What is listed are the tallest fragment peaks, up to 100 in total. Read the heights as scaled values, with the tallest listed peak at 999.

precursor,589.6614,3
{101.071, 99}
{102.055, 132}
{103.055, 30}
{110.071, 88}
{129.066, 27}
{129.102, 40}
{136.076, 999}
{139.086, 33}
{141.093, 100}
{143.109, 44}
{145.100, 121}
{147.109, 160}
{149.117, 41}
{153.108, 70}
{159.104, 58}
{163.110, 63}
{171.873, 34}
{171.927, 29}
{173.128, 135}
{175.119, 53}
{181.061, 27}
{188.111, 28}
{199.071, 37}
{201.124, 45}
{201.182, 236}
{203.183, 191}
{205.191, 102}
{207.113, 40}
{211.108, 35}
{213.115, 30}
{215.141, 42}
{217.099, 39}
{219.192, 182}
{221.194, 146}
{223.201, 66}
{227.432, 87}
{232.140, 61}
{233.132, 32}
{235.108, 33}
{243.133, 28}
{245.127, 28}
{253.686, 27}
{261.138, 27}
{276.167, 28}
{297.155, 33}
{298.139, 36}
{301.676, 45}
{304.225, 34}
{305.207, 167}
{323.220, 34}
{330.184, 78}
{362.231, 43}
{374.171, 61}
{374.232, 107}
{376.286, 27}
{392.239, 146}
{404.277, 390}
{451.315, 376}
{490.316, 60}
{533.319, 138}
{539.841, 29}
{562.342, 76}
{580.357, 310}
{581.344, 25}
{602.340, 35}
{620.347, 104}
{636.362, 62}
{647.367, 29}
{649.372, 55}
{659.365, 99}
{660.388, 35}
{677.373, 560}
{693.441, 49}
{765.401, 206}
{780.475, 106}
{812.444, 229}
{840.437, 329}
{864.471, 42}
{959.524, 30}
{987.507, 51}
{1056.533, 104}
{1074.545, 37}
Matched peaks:
mz,ion
451.315,y(1)
580.357,y(2)
693.441,y(3)
780.475,y(4)
404.277,b(1)
533.319,b(2)
620.347,b(3)
677.373,b(4)
840.437,b(5)
987.507,b(6)
1074.545,b(7)
562.342,y(2)-H2O
602.340,b(3)-H2O
659.365,b(4)-H2O
1056.533,b(7)-H2O
376.286,a(1)
812.444,a(5)
173.128,internal SL-CO
201.124,internal SL
207.113,internal FS-CO
235.108,internal FS
243.133,internal LE
102.055,E immonium
136.076,Y immonium
First choice: (+304.21)-VESGYFSLEK(+304.21), 99%
Theoretical neutral mass: 1765.9712 Da; Explained intensity: 53%; Bond coverage: 9 of 9; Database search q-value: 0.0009

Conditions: The sample material stems from Capra hircus. Protease: trypsin. Instrument = Q Exactive HF.